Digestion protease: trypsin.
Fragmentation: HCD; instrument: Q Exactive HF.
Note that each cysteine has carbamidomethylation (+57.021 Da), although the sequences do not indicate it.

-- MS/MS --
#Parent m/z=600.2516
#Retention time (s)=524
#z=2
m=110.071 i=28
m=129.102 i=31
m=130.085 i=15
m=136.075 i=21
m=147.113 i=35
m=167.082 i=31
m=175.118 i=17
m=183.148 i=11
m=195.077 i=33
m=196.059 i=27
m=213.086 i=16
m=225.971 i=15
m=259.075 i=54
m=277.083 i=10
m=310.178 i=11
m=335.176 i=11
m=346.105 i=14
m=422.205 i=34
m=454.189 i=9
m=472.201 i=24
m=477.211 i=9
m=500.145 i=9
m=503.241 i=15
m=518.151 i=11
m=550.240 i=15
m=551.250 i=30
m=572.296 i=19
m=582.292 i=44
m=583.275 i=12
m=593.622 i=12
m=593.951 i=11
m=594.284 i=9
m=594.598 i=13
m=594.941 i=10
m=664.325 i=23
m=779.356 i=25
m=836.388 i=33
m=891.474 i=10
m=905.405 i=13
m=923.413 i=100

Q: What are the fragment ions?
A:
147.113 → y(1)
335.176 → y(3)
422.205 → y(4)
551.250 → y(5)
664.325 → y(6)
779.356 → y(7)
836.388 → y(8)
923.413 → y(9)
277.083 → b(2)
129.102 → y(1)-H2O
130.085 → y(1)-NH3
905.405 → y(9)-H2O
213.086 → b(2)-CH4SO
259.075 → b(2)-H2O
346.105 → b(3)-H2O
518.151 → b(5)-H2O

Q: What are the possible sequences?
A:
  EM[Oxidation]SGDLESGMK	firm

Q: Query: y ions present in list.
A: y1, y3, y4, y5, y6, y7, y8 and y9.

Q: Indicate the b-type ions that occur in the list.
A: b2.

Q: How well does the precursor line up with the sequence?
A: The expected m/z is 600.2496, making the error +3.4 ppm.